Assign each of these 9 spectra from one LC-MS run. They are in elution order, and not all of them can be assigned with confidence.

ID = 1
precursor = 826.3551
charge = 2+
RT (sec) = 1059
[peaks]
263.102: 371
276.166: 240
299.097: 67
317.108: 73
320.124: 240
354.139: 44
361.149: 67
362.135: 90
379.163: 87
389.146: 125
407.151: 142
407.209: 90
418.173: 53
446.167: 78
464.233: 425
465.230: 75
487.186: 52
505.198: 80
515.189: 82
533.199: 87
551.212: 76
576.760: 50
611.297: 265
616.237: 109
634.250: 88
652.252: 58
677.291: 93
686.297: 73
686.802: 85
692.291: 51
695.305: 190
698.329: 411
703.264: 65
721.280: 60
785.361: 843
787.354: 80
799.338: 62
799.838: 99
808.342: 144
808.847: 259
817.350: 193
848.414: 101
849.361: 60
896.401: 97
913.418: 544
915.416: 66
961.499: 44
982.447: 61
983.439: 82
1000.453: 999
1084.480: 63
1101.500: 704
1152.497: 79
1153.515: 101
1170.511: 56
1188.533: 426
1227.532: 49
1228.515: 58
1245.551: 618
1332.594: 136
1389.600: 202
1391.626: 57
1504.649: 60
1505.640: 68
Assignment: FDGSGSTSQSSFGMTR (prob. 99%)
Error: +0.8 ppm
Intensity explained: 79%
Bonds covered: 14 of 15
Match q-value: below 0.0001
Measured neutral mass: 1650.696 Da
Peaks accounted for: {"b2": 263.10, "y2": 276.17, "internal-DGSG": 317.11, "b3": 320.12, "a4": 379.16, "b4-H2O": 389.15, "b4": 407.15, "y3": 407.21, "b5-H2O": 446.17, "y4": 464.23, "b6-H2O": 533.20, "b6": 551.21, "y5": 611.30, "b7-H2O": 634.25, "b7": 652.25, "y14-H2O^2": 686.30, "y14-NH3^2": 686.80, "y14^2": 695.31, "y6": 698.33, "b8-H2O": 721.28, "y7": 785.36, "prec-H2O^2": 817.35, "y8-NH3": 896.40, "y8": 913.42, "y9-H2O": 982.45, "y9": 1000.45, "y10-NH3": 1084.48, "y10": 1101.50, "y11-H2O": 1170.51, "y11": 1188.53, "y12-H2O": 1227.53, "y12-NH3": 1228.52, "y12": 1245.55, "y13": 1332.59, "y14": 1389.60, "y15": 1504.65, "y15 M+1": 1505.64}

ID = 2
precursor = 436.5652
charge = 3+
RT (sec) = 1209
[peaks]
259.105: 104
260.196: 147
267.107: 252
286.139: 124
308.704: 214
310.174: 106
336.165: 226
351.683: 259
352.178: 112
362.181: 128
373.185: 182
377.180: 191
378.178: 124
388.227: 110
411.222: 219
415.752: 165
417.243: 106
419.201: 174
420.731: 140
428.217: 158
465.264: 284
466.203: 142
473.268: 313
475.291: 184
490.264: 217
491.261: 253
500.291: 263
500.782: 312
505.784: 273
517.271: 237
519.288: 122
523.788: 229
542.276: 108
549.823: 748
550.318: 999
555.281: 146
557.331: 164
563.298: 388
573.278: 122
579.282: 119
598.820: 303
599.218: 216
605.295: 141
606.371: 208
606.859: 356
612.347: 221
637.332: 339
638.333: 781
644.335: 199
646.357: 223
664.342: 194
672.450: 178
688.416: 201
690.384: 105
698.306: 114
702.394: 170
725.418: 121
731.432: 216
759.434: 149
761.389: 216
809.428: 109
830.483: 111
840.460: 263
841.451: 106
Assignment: NFTDVDDKIIK (prob. 90%)
Error: -2.4 ppm
Intensity explained: 10%
Bonds covered: 6 of 10
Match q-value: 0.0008
Measured neutral mass: 1306.674 Da
Peaks accounted for: {"y2": 260.20, "y5^2": 308.70, "y7^2": 415.75, "y8^2": 473.27, "y9^2": 523.79, "y6": 731.43, "y7": 830.48}
Further peaks fit a co-eluting peptide: RTDLSAFENVR, charge 3, m/z 436.56; its peaks: b3 373.19, y3 388.23, y4 517.27, b6 644.34, y5 664.34

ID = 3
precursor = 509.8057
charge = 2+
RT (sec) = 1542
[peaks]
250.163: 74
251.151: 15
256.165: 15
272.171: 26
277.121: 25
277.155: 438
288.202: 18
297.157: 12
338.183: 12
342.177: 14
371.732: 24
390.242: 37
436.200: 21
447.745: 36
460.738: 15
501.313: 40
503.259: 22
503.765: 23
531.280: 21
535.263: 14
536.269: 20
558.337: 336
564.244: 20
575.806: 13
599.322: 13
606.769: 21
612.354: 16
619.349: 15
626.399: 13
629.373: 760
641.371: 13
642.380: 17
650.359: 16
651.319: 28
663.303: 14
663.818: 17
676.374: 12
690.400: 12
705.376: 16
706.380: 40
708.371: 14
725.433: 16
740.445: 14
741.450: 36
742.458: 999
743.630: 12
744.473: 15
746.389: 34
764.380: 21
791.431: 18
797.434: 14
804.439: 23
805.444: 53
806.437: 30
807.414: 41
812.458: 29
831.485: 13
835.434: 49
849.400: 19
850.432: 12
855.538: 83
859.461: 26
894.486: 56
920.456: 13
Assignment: YLIAGNVLR (prob. 99%)
Error: -0.3 ppm
Intensity explained: 70%
Bonds covered: 6 of 8
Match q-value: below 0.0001
Measured neutral mass: 1017.597 Da
Peaks accounted for: {"b2": 277.16, "y2": 288.20, "internal-AGNV": 342.18, "y7^2": 371.73, "b3": 390.24, "y4": 501.31, "y5": 558.34, "y6": 629.37, "y7-NH3": 725.43, "y7": 742.46, "y8": 855.54}

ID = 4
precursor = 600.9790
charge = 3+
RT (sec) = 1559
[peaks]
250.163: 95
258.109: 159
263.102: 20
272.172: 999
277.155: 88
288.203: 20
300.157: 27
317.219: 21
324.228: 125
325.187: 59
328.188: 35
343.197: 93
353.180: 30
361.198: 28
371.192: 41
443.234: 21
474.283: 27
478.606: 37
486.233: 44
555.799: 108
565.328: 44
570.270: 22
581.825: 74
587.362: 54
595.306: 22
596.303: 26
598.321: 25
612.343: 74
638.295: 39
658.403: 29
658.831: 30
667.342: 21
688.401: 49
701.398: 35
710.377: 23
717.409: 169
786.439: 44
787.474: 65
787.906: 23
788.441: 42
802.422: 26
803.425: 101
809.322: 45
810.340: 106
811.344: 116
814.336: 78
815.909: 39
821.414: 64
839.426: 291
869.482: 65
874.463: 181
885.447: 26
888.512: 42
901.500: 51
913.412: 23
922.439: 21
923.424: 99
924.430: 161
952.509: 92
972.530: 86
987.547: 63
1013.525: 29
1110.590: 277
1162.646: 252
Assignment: ADHFVEDVTGQTLALGK (prob. 90%)
Error: +5.4 ppm
Intensity explained: 5%
Bonds covered: 5 of 16
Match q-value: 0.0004
Measured neutral mass: 1799.915 Da
Peaks accounted for: {"y3": 317.22, "b5": 570.27, "prec-NH3^3": 595.31, "y8": 787.47, "b7": 814.34, "y9": 888.51, "b8": 913.41}
Further peaks fit a co-eluting peptide: DVIADTGIELR, charge 2, m/z 601.33; its peaks: y2 288.20, b3 328.19, y6 688.40, y7 803.43, y8 874.46, y9 987.55

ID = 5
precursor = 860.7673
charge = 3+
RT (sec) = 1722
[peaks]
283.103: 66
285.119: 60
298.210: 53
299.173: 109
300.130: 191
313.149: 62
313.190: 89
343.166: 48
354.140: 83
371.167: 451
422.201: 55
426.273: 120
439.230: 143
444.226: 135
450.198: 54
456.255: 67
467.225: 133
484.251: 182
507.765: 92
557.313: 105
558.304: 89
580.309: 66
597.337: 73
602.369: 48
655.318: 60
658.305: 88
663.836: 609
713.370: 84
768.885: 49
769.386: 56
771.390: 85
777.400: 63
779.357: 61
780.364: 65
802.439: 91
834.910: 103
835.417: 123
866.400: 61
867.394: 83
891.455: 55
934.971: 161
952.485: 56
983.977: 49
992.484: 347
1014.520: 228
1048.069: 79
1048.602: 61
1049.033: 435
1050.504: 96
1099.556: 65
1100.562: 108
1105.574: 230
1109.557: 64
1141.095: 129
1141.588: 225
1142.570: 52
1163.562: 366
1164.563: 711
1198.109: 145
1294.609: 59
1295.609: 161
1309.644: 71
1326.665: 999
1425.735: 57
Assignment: NANALLDSLDQVPNTPDAEKEGLR (prob. 99%)
Error: -1.0 ppm
Intensity explained: 66%
Bonds covered: 13 of 23
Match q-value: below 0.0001
Measured neutral mass: 2579.280 Da
Peaks accounted for: {"b3-NH3": 283.10, "internal-NAL": 299.17, "b3": 300.13, "internal-PNT": 313.15, "b4-NH3": 354.14, "b4": 371.17, "internal-QVPN": 439.23, "y4-H2O": 456.26, "b5-NH3": 467.23, "b5": 484.25, "y9^2": 507.77, "b6-NH3": 580.31, "b6": 597.34, "y12-NH3^2": 655.32, "y12^2": 663.84, "y13^2": 713.37, "y14-NH3^2": 768.89, "y14-NH3^2 M+1": 769.39, "y14^2": 777.40, "y7": 802.44, "y15^2": 834.91, "y15^2 M+1": 835.42, "y16^2": 891.46, "y17^2": 934.97, "y18-NH3^2": 983.98, "y18^2": 992.48, "y9": 1014.52, "y19^2": 1049.03, "y20^2": 1105.57, "y21^2": 1141.10, "y21^2 M+1": 1141.59, "y22^2": 1198.11, "y12-NH3": 1309.64, "y12": 1326.67, "y13": 1425.74}
Further peaks fit a co-eluting peptide: IAIQMPSLSPTM(ox)TEGK, charge 2, m/z 860.44; its peaks: b3 298.21, b4 426.27, b5 557.31, y7 779.36, y11 1163.56, y12 1294.61

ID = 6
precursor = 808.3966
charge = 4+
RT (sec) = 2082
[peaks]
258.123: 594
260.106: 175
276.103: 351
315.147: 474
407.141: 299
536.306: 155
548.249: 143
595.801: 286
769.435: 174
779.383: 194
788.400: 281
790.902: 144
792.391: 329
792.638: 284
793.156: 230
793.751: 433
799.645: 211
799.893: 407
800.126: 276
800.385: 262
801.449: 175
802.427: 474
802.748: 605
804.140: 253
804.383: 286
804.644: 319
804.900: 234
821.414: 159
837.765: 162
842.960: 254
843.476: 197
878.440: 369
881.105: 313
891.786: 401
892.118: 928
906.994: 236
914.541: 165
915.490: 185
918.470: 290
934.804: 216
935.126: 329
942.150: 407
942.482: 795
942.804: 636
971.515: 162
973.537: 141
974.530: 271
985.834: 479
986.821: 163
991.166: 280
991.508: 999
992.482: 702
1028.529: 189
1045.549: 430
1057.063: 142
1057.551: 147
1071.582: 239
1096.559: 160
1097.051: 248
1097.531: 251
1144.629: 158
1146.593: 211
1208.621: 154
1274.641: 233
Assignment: MQM(ox)ALESVDHTAASIEEEAEKIQANELVK (prob. 50%) or M(ox)QMALESVDHTAASIEEEAEKIQANELVK (prob. 35%)
Measured neutral mass: 3229.557 Da
Peaks accounted for, assuming the first: {"b2": 260.11, "b3": 407.14, "y7": 801.45, "prec-NH3^4": 804.14, "prec-NH3^4 M+1": 804.38, "y23^3": 837.77, "y8": 914.54, "y16^2": 915.49, "y25^3": 918.47, "y26^3": 942.15, "y17-NH3^2": 942.48, "y27^3": 991.17, "y19-NH3^2": 1028.53, "y20-H2O^2": 1096.56, "y20-NH3^2": 1097.05}

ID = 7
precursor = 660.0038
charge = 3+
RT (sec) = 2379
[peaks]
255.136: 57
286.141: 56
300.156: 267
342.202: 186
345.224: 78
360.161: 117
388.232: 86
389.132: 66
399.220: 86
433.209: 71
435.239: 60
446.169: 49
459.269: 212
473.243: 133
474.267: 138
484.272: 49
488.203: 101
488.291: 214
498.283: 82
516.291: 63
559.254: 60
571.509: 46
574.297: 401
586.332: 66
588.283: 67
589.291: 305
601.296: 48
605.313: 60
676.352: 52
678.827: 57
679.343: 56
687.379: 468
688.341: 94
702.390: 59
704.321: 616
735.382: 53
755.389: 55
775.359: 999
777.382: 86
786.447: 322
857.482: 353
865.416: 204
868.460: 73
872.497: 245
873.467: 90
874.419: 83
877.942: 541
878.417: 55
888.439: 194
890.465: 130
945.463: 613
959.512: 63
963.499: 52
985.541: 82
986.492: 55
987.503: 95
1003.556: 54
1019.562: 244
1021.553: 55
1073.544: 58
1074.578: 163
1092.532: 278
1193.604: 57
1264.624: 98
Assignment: ILDMLQATFGLADDEVAR (prob. 99%)
Error: +0.9 ppm
Intensity explained: 43%
Bonds covered: 12 of 17
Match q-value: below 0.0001
Measured neutral mass: 1976.990 Da
Peaks accounted for: {"y5-H2O^2": 286.14, "internal-LAD": 300.16, "b3": 342.20, "y3": 345.22, "internal-LDM": 360.16, "b4": 473.24, "y4": 474.27, "b5": 586.33, "y11-H2O^2": 588.28, "y5": 589.29, "y6": 704.32, "y7": 775.36, "b8-H2O": 868.46, "y8": 888.44, "y9": 945.46, "b10-NH3": 1073.54, "y10": 1092.53, "y12": 1264.62}
Further peaks fit a co-eluting peptide: MLVTAYADMQAVIDAVNR, charge 3, m/z 661.00; its peaks: y3 388.23, y4 459.27, y5 574.30, b6 679.34, y6 687.38, y7 786.45, y8 857.48, b8 865.42, y9 985.54

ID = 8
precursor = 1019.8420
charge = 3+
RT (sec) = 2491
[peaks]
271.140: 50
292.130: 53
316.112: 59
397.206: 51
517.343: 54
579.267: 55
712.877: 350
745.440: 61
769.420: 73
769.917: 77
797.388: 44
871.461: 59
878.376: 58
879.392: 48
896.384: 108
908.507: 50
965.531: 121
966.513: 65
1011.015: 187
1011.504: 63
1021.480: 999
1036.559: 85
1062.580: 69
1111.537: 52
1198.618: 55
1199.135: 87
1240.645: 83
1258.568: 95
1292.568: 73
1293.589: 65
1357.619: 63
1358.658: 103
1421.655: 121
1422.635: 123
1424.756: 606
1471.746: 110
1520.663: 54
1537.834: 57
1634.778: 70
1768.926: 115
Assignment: FSGVGMSETPIADEVLPSGFAGYVELSVAK (prob. 90%)
Error: -0.4 ppm
Intensity explained: 42%
Bonds covered: 12 of 29
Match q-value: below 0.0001
Measured neutral mass: 3056.504 Da
Peaks accounted for: {"b3": 292.13, "internal-PIAD": 397.21, "y5": 517.34, "b6": 579.27, "y14^2": 712.88, "y7": 745.44, "y15^2": 769.42, "y15^2 M+1": 769.92, "b9-H2O": 878.38, "b9": 896.38, "y8": 908.51, "y9": 965.53, "y10": 1036.56, "y12": 1240.65, "b13": 1292.57, "y14": 1424.76, "y15": 1537.83}

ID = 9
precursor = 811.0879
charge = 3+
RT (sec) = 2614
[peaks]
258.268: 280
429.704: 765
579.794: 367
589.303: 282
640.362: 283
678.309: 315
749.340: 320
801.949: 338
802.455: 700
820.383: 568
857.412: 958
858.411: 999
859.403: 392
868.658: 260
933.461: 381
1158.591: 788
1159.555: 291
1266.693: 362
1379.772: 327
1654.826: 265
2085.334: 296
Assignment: WLLEADVLGYLPQIAATESEGR (prob. 60%)
Measured neutral mass: 2430.242 Da
Peaks accounted for: {"y11^2": 579.79, "y6": 678.31, "y7": 749.34, "y8": 820.38, "y9": 933.46, "y11": 1158.59}

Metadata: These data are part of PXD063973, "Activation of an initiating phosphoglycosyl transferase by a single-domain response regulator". The sample comes from Myxococcus xanthus DK 1622. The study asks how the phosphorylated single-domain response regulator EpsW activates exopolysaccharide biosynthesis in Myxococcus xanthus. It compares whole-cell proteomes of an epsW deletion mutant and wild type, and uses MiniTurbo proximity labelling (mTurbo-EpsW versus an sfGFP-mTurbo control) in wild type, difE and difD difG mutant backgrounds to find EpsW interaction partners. Experimental condition: strain: DK1622 background; material: cells. Proteolysis was carried out with trypsin. For these measurements the instrument was Orbitrap Exploris 480 and fragmentation was done by HCD.